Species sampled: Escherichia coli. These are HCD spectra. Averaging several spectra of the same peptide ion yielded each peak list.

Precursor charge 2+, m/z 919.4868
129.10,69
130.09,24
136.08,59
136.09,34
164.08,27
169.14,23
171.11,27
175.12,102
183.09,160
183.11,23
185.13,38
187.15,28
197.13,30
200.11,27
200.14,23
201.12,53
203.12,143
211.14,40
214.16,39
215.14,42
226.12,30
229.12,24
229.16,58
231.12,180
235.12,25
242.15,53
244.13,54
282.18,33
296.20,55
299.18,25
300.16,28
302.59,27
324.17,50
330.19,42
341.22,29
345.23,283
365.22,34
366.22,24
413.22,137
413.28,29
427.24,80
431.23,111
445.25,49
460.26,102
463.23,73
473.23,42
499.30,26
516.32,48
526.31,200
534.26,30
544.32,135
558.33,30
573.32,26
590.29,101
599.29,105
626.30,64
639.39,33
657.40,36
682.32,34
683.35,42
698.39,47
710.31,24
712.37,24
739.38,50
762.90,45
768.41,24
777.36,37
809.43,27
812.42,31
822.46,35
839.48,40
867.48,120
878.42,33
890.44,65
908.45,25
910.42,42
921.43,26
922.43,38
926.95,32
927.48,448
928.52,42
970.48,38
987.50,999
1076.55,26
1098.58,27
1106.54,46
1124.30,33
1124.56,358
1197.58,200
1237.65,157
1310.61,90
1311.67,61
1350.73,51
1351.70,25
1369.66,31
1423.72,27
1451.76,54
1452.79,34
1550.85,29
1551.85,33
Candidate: MVVTLIH[+57.0215]PIAMDDGLR (prob. 0.90)
PTMs: carbamidomethylation on H7
Intensity explained: 38%
Backbone bonds with an ion: 11 of 15
Order taken from the database: M1-V2, A10-D12, G14-L15
Annotation:
y1 +R 175.12
y3 +GL 345.23
y4 +D 460.26
y7 +AMD 777.36
y8 +I 890.44
y9 +P 987.50
b2 +MV 231.12
b3 +V 330.19
b4 +T 431.23
b5 +L 544.32
b6 +I 657.40
b4-H2O 413.22
b5-H2O 526.31
b6-H2O 639.39
a2 203.12
a5 516.32
internal-PIA 282.18
internal-VVTL 413.28